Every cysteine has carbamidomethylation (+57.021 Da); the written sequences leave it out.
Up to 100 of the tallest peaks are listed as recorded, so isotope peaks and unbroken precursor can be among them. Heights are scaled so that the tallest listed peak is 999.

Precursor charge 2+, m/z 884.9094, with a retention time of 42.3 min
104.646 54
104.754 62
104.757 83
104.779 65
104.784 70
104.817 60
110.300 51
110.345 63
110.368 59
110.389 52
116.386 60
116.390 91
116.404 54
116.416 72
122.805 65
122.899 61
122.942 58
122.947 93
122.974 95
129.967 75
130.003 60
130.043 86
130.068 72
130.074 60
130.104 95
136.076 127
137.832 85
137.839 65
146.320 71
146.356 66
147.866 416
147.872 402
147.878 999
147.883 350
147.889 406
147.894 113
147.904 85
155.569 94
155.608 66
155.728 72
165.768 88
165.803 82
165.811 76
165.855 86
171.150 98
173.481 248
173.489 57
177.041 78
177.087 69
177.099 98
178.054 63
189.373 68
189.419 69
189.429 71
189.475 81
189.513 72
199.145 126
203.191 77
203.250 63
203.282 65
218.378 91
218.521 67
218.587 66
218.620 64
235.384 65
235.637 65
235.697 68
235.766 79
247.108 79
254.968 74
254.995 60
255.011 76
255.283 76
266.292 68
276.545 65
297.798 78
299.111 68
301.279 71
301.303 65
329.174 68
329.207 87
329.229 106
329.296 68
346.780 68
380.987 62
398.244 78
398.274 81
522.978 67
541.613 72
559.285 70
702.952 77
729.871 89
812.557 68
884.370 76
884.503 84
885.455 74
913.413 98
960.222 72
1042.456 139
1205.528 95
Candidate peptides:
- VVYTTYESNEAMYAK, probable
Modifications: none; Formula: C79H117N17O27S; Calculated monoisotopic mass: 1767.8026 Da; Mass error: +1.0 ppm; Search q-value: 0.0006; From protein: Polyamine ABC transporter, periplasmic polyamine-binding protein (DVU_0095, Q72FW8); Residues: 51-65; Observed mass: 1767.804 Da
Assignments: immonium Y 136.076 | a2 171.150 | b2 199.145 | y8 913.413 | y9 1042.456 | y10 1205.528

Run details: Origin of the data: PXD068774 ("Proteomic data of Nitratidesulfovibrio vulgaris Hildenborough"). Organism of origin: Nitratidesulfovibrio vulgaris str. Hildenborough. Recorded for this sample: strain: Hildenborough DSM 644; material: whole cell pellet; treatment: no sulfamethoxazole; dose: 0 µM; medium: hydrogen, acetate, sulfate; time: day 31, late stationary phase; extract: tryptic digest of crude extract. Enzymatic digestion was performed using trypsin. Acquisition: HCD on Orbitrap Fusion.